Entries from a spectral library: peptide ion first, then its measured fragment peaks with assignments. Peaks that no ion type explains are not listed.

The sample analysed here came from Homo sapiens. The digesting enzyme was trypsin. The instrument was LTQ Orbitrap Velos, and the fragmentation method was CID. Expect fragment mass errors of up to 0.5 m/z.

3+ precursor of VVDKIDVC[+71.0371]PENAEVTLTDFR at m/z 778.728
752.35=100.0 y6
769.47=76.2 b7
696.49=58.8 y12 2+
943.47=54.7 b8
677.68=53.5 b12 2+
851.45=43.0 y7
980.51=42.7 y8
742.50=37.4 b13 2+
538.26=31.8 y4
792.36=30.5 b14 2+
899.14=30.3 b16 2+
651.32=29.7 y5
949.62=28.7 b17 2+
753.42=22.7 y6 iso1
322.13=20.5 y2
944.49=17.9 b8 iso1
670.30=15.8 b6
1068.69=15.5 y18 2+
852.51=13.9 y7 iso1
842.35=13.7 b15 2+
981.55=13.6 y8 iso1
733.81=13.6 b13-NH3 2+ or b13-H2O 2+
Match probability: 90%

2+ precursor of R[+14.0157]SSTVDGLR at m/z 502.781
660.46=100.0 y6
317.16=24.8 a3
345.16=21.7 b3 or y3
834.48=21.7 y8
460.32=19.8 y4
559.41=19.2 y5
661.43=15.9 y6 iso1
493.72=14.2 precursor-H2O 2+
527.25=6.8 b5-H2O
417.88=5.8 y8 2+
835.51=5.1 y8 iso1
288.18=2.7 y2
446.22=2.7 b4
560.42=2.7 y5 iso1
461.33=2.6 y4 iso1
545.23=2.2 b5
428.19=2.2 b4-H2O
699.38=1.6 b7-H2O
Match probability: 85%